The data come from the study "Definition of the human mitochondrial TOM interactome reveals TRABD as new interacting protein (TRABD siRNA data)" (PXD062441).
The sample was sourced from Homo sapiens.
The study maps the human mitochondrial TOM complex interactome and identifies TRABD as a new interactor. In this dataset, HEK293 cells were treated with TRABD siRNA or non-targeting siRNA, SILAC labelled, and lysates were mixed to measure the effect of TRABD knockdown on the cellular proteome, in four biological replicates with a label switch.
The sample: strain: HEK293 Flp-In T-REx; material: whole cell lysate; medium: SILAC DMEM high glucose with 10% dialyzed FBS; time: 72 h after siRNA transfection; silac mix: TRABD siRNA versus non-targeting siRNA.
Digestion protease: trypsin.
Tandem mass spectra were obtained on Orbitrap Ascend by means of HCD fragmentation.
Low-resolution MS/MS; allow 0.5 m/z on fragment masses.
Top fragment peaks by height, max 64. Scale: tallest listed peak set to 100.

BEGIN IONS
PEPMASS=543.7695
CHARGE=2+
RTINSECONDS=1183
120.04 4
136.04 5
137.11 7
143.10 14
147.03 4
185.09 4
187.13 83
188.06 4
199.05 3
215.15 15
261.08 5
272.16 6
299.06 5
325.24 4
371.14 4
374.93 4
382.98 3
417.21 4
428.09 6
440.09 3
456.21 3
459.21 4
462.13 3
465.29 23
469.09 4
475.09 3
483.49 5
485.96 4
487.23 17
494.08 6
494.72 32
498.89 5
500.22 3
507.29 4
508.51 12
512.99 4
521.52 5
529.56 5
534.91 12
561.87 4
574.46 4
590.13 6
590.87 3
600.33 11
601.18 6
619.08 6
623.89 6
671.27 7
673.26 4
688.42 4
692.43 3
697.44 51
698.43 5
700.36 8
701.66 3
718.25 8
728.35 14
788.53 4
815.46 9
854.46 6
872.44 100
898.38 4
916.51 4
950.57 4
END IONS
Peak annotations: 600.33 is y5, 671.27 is y6, 728.35 is y7, 815.46 is y8, 872.44 is y9, 215.15 is b2, 272.16 is b3, 487.23 is b6, 137.11 is y1-H2O, 854.46 is y9-H2O, 187.13 is a2, 534.91 is p-H2O²⁺, 601.18 is y5 isotope
Top candidate: TLGSGAC(+57.02)GEVK(+8.01) (secure)
Modified residues: carbamidomethylation on C7 and a heavy SILAC label on K11 | Formula: C37[13C]6H75N11[15N]2O17S | Theoretical neutral mass: 1085.5267 Da | Error: -2.0 ppm | Share of listed intensity explained: 46% | Bond coverage: 5 of 10 | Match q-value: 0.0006 | Protein: Serine/threonine-protein kinase Chk2 (CHEK2, O96017) | Observed mass: 1085.524 Da | Residues the ladder does not order: T1-L2, C7-K11